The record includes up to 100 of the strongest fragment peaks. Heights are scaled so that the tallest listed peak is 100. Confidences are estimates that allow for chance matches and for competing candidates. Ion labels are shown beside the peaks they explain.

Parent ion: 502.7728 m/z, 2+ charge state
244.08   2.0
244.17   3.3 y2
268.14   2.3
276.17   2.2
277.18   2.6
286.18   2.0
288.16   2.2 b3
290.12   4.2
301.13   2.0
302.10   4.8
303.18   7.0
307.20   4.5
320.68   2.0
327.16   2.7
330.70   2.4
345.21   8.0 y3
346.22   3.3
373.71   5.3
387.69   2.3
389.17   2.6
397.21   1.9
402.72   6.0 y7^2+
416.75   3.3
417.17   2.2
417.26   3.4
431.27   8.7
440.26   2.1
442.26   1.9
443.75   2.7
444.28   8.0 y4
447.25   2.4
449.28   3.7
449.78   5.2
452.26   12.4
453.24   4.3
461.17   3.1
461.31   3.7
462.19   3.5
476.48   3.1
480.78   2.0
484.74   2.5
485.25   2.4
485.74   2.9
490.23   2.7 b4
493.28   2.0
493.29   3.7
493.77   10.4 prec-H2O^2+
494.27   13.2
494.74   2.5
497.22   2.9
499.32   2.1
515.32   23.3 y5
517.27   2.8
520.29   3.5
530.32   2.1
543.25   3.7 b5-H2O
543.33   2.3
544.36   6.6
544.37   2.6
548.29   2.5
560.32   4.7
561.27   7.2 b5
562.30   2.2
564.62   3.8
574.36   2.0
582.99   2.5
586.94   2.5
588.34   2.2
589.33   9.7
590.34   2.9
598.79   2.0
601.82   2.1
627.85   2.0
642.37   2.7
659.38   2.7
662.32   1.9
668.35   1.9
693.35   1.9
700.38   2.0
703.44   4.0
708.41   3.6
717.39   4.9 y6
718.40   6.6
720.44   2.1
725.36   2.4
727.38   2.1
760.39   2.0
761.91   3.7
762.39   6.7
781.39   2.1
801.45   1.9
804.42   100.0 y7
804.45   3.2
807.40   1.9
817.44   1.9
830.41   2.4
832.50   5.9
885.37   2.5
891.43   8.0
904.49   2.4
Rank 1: TVSW(ox)AVTPK
Chance of being right: 90%
Modified residues: oxidation on W4
Theoretical neutral mass: 1003.5338 Da
Precursor mass error: -2.8 ppm
Residues the ladder does not order: T1-V2, P8-K9

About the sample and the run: Sample source (organism): Bos taurus. The study examines the gut microbiome of a herd of rewilded cattle foraging on forest plants, grasses and seaweeds, using metagenomics, metaproteomics and plant DNA sequencing. Faecal samples from one collection period were analysed by metaproteomics to see which forages are digested and how microbial functions look. Experimental condition: material: feces; setting: rewilded free-ranging herd, forest and coastal foraging; extract: microbial cell protein, in-gel tryptic digest. The protein sample was treated with trypsin for digestion. Data were collected on timsTOF Pro.